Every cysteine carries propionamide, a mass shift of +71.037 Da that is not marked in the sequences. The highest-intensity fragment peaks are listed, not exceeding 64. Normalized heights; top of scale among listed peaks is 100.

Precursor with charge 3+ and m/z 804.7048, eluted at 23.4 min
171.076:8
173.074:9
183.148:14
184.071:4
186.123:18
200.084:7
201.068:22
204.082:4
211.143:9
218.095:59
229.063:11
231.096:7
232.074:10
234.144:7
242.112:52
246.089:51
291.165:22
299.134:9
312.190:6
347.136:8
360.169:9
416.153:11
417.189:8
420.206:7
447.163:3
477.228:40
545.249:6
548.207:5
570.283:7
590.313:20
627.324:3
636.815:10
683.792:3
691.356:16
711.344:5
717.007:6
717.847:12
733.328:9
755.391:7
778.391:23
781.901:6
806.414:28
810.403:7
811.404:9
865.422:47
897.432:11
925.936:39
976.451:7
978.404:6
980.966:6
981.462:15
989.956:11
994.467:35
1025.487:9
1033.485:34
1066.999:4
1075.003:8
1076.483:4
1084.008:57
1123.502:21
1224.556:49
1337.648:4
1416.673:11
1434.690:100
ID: ACTSQGCGKPITEESSTLGEGSK
Assignment confidence: confident, 99%
Could also be: none
Precursor mass error: -0.8 ppm
Matched intensity: 78%
Cleavages seen: 20 of 22
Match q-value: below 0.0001
Precursor neutral mass: 2411.093 Da
Residues whose order the peaks leave open: A1-C2, S22-K23
Annotated peaks:
234.144 → y(2) +SK
291.165 → y(3) +G
420.206 → y(4) +E
477.228 → y(5) +G
590.313 → y(6) +L
691.356 → y(7) +T
778.391 → y(8) +S
865.422 → y(9) +S
994.467 → y(10) +E
1123.502 → y(11) +E
1224.556 → y(12) +T
1337.648 → y(13) +I
1434.690 → y(14) +P
717.847 → y(14)++
781.901 → y(15)++ +K
810.403 → y(16)++ +G
897.432 → y(17)++ +C
925.936 → y(18)++ +G
989.956 → y(19)++ +Q
1033.485 → y(20)++ +S
1084.008 → y(21)++ +T
246.089 → b(2) +AC
347.136 → b(3) +T
978.404 → b(9)
976.451 → y(10)-H2O
1416.673 → y(14)-H2O
980.966 → y(19)-H2O++
981.462 → y(19)-NH3++
1075.003 → y(21)-H2O++
416.153 → b(4)-H2O
218.095 → a(2)
183.148 → internal-PI-CO
186.123 → internal-GK
211.143 → internal-PI
231.096 → internal-TE
232.074 → internal-GC
312.190 → internal-PIT
360.169 → internal-CGK
417.189 → internal-GCGK
447.163 → internal-SQGC

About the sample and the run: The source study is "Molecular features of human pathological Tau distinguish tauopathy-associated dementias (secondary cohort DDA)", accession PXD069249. Sample organism: Homo sapiens. Brain homogenised, sarkosyl-insoluble fraction isolated, FASP digestion with trypsin, C18 desalting; nanoLC (120 min gradient, C18) on Q Exactive, label-free DDA with HCD. Recorded for this sample: material: brain tissue, Brodmann area 39; extract: sarkosyl-insoluble fraction; clinical group: Pick's disease. Digestion: trypsin. Acquisition: HCD on Q Exactive HF.